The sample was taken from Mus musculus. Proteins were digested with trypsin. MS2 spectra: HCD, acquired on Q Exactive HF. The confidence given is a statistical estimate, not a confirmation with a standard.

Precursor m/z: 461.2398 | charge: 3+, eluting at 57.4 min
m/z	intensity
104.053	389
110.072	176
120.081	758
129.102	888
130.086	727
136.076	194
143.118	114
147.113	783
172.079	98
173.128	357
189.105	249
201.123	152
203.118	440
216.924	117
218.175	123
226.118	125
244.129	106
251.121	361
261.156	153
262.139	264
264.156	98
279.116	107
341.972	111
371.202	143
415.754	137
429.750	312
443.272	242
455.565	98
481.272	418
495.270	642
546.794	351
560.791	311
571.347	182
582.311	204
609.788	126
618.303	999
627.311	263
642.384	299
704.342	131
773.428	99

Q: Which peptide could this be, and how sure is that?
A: RVDRIFAMMDK
Reliability: 99%

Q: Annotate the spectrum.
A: 104.05: imm(M), 120.08: b2-NH3++, 129.10: y1-H2O+, 130.09: y1-NH3+, 147.11: y1+, 244.13: y2-H2O+, 262.14: y2+, 264.16: b4++, 371.20: b3+, 429.75: b7++, 455.57: parent-NH3+++, 495.27: b8++, 560.79: b9++, 609.79: b10-NH3++, 618.30: b10++

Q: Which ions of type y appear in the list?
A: y1 and y2.

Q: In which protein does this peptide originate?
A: Neuronal calcium sensor 1 (Ncs1, Q8BNY6), residues 148 to 158.

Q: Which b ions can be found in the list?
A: b3, b4, b7, b8, b9 and b10.

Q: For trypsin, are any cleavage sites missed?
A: Yes, 2: after R1 and R4.